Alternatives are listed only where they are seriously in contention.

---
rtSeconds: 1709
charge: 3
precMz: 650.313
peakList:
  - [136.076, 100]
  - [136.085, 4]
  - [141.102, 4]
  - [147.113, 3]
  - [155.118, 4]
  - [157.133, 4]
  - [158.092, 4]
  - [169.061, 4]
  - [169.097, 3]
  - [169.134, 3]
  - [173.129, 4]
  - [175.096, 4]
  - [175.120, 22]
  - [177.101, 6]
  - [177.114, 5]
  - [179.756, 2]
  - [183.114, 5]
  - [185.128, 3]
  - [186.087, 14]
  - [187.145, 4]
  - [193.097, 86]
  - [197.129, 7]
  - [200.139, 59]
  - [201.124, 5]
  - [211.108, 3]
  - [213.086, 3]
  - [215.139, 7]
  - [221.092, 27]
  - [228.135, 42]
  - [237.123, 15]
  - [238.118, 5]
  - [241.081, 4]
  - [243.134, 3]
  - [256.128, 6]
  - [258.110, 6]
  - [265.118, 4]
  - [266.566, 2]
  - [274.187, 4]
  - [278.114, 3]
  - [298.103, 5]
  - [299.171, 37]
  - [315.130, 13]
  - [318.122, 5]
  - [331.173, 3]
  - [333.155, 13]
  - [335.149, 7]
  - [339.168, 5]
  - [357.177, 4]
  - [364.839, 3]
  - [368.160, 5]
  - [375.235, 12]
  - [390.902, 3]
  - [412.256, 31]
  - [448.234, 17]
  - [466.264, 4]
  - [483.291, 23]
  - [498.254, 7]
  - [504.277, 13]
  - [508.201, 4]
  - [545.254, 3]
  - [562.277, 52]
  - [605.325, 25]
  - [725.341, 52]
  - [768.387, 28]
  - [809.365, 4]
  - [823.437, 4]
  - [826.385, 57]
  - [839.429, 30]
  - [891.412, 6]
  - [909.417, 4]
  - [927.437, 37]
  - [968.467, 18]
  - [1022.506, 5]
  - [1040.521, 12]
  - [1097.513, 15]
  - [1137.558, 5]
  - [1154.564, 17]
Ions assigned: 136.076 imm. Y | 193.097 a2 | 200.139 int. IN-CO | 826.385 y6 | 725.341 y5 | 562.277 y4 | 228.135 int. IN | 927.437 y7 | 221.092 b2 | 175.120 y1 | 1154.564 y9 | 448.234 y3 | 237.123 int. TY-CO | 186.087 int. GQ | 315.130 int. GQE | 333.155 int. FGQ | 1040.521 y8 | 215.139 int. LT | 335.149 y2 | 197.129 int. LT-H2O | 891.412 b8-H2O | 258.110 int. QE | 1022.506 b9 | 339.168 int. EIN-H2O | 318.122 y2-NH3 | 368.160 b3 | 809.365 y6-NH3 | 909.417 b8 | 265.118 int. TY | 158.092 y1-NH3 | 187.145 int. LT-CO | 357.177 int. EIN | 545.254 y4-NH3 | 278.114 int. YN | 243.134 int. EI
Hits:
1. GYFGQEINLTTYNLC(+57.02)R 0.99
Modifications: carbamidomethylation on C15 | Molecular formula: C86H129N23O27S | Calculated monoisotopic mass: 1947.9149 Da | Bond coverage: 11 of 15 | Precursor neutral mass: 1947.917 Da | Order not fixed by the main ion series: G1-Y2, G4-I7

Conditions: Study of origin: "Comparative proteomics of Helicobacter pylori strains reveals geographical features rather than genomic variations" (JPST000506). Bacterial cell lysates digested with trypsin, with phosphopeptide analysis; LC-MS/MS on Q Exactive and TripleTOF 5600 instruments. Recorded for this sample: organism: Helicobacter pylori. Protein digestion was performed with trypsin.